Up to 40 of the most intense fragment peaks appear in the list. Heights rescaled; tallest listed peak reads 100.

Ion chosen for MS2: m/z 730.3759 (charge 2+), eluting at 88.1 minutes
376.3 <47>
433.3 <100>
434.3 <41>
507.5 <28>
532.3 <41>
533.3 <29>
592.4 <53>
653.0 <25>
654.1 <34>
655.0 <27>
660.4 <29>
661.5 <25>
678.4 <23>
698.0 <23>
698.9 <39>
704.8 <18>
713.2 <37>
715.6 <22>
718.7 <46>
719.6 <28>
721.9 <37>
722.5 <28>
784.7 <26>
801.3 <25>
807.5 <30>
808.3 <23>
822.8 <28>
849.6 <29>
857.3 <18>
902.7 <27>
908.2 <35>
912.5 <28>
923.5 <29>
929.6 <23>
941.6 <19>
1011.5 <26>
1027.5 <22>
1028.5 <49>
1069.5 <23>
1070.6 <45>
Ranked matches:
#1 NYIM[Oxidation]DFQVGK[TMT6plex] 0.99
PTMs: oxidation on M4 and a TMT 6/10/11-plex tag on K10 | Elemental formula: C63[13C]4H103N14[15N]O19S | Theoretical neutral mass: 1458.7380 Da | Backbone bonds with an ion: 6 of 9 | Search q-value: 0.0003 | Species: Homo sapiens | Precursor neutral mass: 1458.737 Da | Order not fixed by the main ion series: N1-I3, M4-D5
Peak labels: y2 = 433.3; y1 = 376.3; y3 = 532.3; y5 = 807.5; y4 = 660.4; y7 = 1069.5; b8 = 1027.5

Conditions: This one is from Homo sapiens. Protease used: trypsin. Spectra from Orbitrap Fusion Lumos, fragmentation method CID. Fragment tolerance: 0.5 m/z.